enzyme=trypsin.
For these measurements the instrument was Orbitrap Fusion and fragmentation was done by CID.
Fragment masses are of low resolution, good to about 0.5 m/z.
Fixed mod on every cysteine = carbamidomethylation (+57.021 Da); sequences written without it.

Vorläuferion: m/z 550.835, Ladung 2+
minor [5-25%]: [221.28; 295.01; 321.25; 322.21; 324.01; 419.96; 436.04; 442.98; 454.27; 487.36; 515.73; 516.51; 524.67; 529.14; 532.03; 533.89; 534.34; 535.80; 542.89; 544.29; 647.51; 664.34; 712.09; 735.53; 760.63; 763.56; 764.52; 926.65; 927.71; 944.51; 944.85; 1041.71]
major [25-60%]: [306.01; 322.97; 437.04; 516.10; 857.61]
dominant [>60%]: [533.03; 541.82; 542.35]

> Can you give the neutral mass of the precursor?
It comes to 1099.655 Da, via (m/z − 1.00728) × 2.

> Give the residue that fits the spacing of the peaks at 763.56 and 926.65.
Observed 163.09, residue mass 163.06, matched to tyrosine (Y).

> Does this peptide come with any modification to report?
No reportable modification.

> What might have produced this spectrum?
RSPLPLVYR
Reliability: 0.99

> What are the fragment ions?
y2-17 321.25 | y3 437.04 | b4 454.27 | b5-17 534.34 | p-18^2 541.82 | y5 647.51 | b6 664.34 | y6 760.63 | b7 763.56 | b7 13C 764.52 | y7 857.61 | b8 926.65 | b8 13C 927.71 | y8 944.51

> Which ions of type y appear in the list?
y3, y5, y6, y7 and y8.

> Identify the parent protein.
(thale cress) hypothetical protein (AT9943_LOCUS18664, A0A7G2F6T4), residues 118 to 126 (not unique: other genes encoding it, 4).

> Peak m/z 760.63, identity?
m/z 760.63 corresponds to y6, i.e. the last 6 residues (LPLVYR), charge 1+.